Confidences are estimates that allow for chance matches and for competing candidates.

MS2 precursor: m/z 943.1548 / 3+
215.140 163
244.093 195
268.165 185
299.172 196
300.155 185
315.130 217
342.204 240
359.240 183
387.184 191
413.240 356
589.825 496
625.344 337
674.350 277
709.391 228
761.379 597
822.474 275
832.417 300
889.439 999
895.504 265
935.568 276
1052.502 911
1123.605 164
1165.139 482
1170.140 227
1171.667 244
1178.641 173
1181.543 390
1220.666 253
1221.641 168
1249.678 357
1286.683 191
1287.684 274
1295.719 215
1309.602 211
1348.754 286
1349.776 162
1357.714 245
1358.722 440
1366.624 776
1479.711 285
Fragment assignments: 244.093 = internal-NE, 268.165 = internal-IGP, 299.172 = internal-LGQ, 300.155 = internal-GEL, 315.130 = internal-NEA, 359.240 = y3, 413.240 = internal-GELI, 674.350 = y6, 709.391 = b8, 761.379 = y7, 822.474 = b9, 832.417 = y8, 889.439 = y9, 1052.502 = y10, 1178.641 = b12, 1181.543 = y11, 1249.678 = b13, 1309.602 = y12, 1348.754 = b14, 1366.624 = y13, 1479.711 = y14
Sequence: IIGPAAGELINEAVLGQEYGASAEDIAR (99%)
Chemical formula: C123H199N33O43
Calculated mass: 2826.4400 Da
Intensity explained: 60%
Protein match: Dihydrolipoyl dehydrogenase (PSYICH_LOCUS2886, A0A9P0G820)
Residues: 452-479
Measured neutral mass: 2826.443 Da
Termini: one end was not made by the enzyme
Residues whose order the peaks leave open: I1-E8, I10-E12, A23-D25, I26-R28

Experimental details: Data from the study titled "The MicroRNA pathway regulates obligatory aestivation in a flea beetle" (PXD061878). In terms of species, the sample is from Psylliodes chrysocephalus. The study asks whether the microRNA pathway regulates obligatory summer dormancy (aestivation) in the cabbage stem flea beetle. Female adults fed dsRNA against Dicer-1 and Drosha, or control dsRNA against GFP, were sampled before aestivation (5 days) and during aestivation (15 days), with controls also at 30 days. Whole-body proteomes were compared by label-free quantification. Sample details: material: whole body, adult females (pool of 4). Digestion: trypsin. MS2 spectra: HCD, acquired on Q Exactive.